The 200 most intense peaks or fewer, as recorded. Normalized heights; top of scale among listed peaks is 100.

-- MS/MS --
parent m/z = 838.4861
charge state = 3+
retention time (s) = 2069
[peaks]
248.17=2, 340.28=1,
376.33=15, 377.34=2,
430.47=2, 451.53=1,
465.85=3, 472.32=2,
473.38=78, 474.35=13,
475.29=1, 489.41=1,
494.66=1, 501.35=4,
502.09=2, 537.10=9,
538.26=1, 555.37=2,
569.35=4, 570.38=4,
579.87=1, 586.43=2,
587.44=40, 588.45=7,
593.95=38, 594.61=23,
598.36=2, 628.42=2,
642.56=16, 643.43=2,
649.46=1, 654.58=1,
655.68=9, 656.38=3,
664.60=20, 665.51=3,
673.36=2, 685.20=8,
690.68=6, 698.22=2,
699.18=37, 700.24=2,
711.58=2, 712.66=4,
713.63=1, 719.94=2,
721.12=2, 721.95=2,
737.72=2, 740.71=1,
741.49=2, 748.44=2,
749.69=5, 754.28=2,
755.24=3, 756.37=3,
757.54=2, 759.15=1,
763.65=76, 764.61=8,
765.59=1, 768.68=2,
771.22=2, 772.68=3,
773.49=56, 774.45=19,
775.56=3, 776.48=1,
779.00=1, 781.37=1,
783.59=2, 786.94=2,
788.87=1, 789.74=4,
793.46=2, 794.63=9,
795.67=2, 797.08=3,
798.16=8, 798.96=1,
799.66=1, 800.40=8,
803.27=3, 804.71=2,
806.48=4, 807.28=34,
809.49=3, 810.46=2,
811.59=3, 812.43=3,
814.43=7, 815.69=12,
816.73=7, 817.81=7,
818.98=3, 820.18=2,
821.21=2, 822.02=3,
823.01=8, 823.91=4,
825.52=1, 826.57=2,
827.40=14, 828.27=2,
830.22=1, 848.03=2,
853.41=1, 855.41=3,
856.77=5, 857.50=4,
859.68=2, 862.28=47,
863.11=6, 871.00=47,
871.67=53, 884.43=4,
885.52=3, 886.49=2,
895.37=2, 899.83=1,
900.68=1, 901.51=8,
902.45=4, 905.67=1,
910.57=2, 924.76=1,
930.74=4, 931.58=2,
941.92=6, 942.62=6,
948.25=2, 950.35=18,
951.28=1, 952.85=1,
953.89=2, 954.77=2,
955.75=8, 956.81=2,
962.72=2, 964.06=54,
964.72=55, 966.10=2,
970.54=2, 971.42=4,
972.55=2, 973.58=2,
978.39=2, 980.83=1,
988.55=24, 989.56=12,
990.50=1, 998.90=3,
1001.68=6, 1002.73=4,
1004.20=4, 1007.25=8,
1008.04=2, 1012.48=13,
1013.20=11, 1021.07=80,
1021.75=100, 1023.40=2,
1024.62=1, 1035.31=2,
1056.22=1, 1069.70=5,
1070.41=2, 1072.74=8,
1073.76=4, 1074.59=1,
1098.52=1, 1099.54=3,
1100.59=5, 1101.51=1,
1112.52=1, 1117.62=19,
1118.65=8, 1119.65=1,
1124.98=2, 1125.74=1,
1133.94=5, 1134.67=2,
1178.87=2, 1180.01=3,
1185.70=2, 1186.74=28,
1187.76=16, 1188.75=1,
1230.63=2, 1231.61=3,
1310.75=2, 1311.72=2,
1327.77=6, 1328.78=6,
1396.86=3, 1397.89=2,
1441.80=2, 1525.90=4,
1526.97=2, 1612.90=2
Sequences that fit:
#1 [TMT6plex]-K[TMT6plex]VSLEGNPLPEQSYHK[TMT6plex] (prob. 0.98)
Modifications: a TMT 6/10/11-plex tag on the N-terminus, a TMT 6/10/11-plex tag on K1 and a TMT 6/10/11-plex tag on K16; Chemical formula: C105[13C]12H188N25[15N]3O32; Calculated monoisotopic mass: 2512.4258 Da; Precursor mass error: +4.2 ppm; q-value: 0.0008; Protein match: Leucine-rich repeat-containing protein 71 (LRRC71, Q8N4P6); Order not fixed by the main ion series: V2-S3, E5-G6, P10-Q12, S13-H15
Interpreted peaks: y1 376.33, y1 isotope 377.34, b6^2+ 537.10, b1 587.44, b1 isotope 588.45, b7^2+ 593.95, b8^2+ 642.56, y9^2+ 664.60, b9^2+ 699.18, y4 763.65, y4 isotope 764.61, b3 773.49, b3 isotope 774.45, y12^2+ 814.43, y13^2+ 871.00, y15^2+ 964.06, b15^2+ 1069.70, b6 1072.74, b6 isotope 1073.76, y7-NH3 1100.59, y7-NH3 isotope 1101.51, y7 1117.62, y7 isotope 1118.65, b7 1186.74, b7 isotope 1187.76, y8 1230.63, y9 1327.77, y9 isotope 1328.78, b9 1396.86, b9 isotope 1397.89

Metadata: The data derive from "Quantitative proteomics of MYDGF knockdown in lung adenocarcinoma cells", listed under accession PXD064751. The sample under study is from Homo sapiens. The study examines which biological processes MYDGF regulates in lung cells, following its identification as a candidate regulator in EGFR wild-type lung adenocarcinoma. Cells from a normal lung fibroblast line, an EGFR wild-type and an EGFR-mutant adenocarcinoma line were treated with control or MYDGF siRNA and compared by TMT 6-plex proteomics. All six runs are strong cation exchange fractions of one pooled TMT mix. The digesting enzyme was trypsin. Instrument: Orbitrap Fusion Lumos; fragmentation: CID. Fragment tolerance: 0.5 m/z.